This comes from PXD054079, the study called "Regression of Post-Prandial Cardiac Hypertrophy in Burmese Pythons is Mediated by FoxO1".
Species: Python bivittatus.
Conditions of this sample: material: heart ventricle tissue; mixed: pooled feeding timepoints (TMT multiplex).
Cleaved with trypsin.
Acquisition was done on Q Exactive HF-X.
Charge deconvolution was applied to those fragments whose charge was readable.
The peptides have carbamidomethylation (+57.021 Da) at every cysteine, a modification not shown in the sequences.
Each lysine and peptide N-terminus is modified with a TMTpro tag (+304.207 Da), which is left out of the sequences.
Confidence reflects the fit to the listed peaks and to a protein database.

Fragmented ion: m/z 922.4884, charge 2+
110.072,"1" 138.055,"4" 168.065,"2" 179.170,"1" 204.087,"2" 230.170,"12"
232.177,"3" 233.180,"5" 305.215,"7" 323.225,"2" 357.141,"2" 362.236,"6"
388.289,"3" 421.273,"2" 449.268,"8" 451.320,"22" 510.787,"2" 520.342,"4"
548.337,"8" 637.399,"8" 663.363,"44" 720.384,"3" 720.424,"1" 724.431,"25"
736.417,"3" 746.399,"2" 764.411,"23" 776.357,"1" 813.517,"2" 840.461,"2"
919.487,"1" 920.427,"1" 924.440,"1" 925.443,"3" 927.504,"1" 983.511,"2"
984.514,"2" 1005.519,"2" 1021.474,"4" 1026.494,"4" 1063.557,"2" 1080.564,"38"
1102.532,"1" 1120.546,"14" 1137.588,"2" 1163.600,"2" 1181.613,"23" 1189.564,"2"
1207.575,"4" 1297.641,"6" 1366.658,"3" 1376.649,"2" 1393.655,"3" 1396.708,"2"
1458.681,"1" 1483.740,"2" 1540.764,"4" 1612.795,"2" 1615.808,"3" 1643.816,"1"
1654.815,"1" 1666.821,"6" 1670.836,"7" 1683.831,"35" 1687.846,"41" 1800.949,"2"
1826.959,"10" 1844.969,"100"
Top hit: GSVDTPGSDSWK (confidence 99%)
Elemental formula: C68[13C]14H128N16[15N]4O27
Matched intensity: 46%
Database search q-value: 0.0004
Protein match: C-Jun-amino-terminal kinase-interacting protein 4 (SPAG9, A0A9F5IHD9)
Measured neutral mass: 1842.962 Da
Residues the ladder does not order: G7-S8
Assignments:
305.22: intact tag
357.14: internal-PGSD
362.24: b1
421.27: a2
449.27: b2
451.32: y1
520.34: a3
548.34: b3
637.40: y2
663.36: b4
724.43: y3
736.42: a5
746.40: b5-H2O
764.41: b5
983.51: y6
1005.52: b8
1080.56: y7
1102.53: b9-H2O
1120.55: b9
1163.60: y8-H2O
1181.61: y8
1189.56: b10-H2O
1207.58: b10
1393.66: b11